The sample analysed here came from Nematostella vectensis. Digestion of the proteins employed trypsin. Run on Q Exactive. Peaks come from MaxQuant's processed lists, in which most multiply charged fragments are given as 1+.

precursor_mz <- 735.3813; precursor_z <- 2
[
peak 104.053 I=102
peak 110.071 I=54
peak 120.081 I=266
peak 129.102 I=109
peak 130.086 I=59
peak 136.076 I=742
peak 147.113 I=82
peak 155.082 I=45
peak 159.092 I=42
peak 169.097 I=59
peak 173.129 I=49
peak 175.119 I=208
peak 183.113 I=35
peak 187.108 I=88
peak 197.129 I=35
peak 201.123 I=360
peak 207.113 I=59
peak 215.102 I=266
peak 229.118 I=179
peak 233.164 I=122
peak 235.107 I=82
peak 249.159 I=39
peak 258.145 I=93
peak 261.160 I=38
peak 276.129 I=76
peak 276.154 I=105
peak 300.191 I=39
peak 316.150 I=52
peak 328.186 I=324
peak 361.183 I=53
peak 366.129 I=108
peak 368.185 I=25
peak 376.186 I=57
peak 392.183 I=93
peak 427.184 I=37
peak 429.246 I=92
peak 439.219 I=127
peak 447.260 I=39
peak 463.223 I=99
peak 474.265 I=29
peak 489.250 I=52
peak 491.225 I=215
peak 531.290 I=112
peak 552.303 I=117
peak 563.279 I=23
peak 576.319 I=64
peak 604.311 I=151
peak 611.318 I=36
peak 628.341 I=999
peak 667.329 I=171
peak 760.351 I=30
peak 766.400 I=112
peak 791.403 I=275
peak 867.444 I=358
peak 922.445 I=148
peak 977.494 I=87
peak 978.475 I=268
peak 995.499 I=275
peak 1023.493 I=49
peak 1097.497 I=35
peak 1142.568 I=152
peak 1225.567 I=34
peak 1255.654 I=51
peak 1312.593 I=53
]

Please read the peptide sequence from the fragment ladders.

The precursor ion (m/z 735.3813, charge 2+) has a neutral mass of 1468.748 Da.

Starting from water plus a proton (19.018), the y series reads from the C-terminus:
y1 147.113: +128.095 = K
y2 276.154: +129.041 = E
y3 439.219: +163.065 = Y
y4 552.303: +113.084 = L/I
y5 667.329: +115.026 = D
y6 766.400: +99.071 = V
y7 867.444: +101.044 = T
y8 995.499: +128.055 = Q
y9 1142.568: +147.069 = F
y10 1255.654: +113.086 = L/I
Delta (MH+ - last y): 214.10 = a gap that may be D + V (this step gives no order)

b series read N-terminus first; origin at a proton (1.007):
b2 215.102: +214.095 = a gap that may be D + V (this step gives no order)
b3 328.186: +113.084 = L/I

Putting the steps together: (214.095 Da)LFQTVDLYEK. This is not a full sequence. I and L are not distinguished.

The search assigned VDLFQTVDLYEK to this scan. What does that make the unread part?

VD weighs 214.095, for the gap of 214.095.
The whole peptide comes to 1468.745 Da, against 1468.748 measured.

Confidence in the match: very strong
Fragment assignments:
147.113  y(1)
276.154  y(2)
439.219  y(3)
552.303  y(4)
667.329  y(5)
766.400  y(6)
867.444  y(7)
995.499  y(8)
1142.568  y(9)
1255.654  y(10)
215.102  b(2)
328.186  b(3)
129.102  y(1)-H2O
130.086  y(1)-NH3
258.145  y(2)-H2O
977.494  y(8)-H2O
978.475  y(8)-NH3
489.250  y(8)-H2O++
563.279  y(9)-NH3++
187.108  a(2)
300.191  a(3)
173.129  TV-CO internal
183.113  TV-H2O internal
201.123  TV internal
229.118  DL internal
233.164  LF-CO internal
261.160  LF internal
316.150  TVD internal
376.186  DLF internal
392.183  DLY internal
120.081  imm F
136.076  imm Y